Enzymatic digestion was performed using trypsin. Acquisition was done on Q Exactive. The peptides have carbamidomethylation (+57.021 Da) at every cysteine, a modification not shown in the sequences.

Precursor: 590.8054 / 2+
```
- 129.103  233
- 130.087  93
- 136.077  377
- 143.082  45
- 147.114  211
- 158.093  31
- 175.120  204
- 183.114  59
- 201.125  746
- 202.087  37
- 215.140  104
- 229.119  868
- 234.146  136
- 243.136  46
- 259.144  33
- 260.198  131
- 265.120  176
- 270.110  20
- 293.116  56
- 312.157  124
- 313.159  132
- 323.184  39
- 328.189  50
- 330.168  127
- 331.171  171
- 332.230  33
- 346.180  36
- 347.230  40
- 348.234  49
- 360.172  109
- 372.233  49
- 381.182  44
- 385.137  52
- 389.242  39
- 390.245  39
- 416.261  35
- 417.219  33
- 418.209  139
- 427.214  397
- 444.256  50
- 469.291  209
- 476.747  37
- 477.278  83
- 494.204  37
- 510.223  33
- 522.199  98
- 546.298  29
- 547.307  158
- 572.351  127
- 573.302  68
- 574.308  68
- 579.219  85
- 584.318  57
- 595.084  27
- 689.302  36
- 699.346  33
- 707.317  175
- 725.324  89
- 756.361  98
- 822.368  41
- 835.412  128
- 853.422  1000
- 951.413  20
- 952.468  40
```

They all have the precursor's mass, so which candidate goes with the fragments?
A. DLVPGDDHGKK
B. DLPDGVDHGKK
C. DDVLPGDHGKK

(A)
Count the b and y ions that match: 11 for A, 7 for B and 4 for C.

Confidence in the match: very high, 99%
Marked peaks: y(1)-H2O = 129.103, y(1)-NH3 = 130.087, y(1) = 147.114, a(2) = 201.125, b(2) = 229.119, internal PGD = 270.110, internal HGK = 323.184, b(3) = 328.189, y(3) = 332.230, internal PGDD = 385.137, y(8)-H2O^2 = 418.209, y(8)^2 = 427.214, y(4) = 469.291, y(9)^2 = 476.747, internal PGDDH = 522.199, internal PGDDHG = 579.219, y(5) = 584.318, y(6) = 699.346, y(7) = 756.361, y(8)-H2O = 835.412, y(8) = 853.422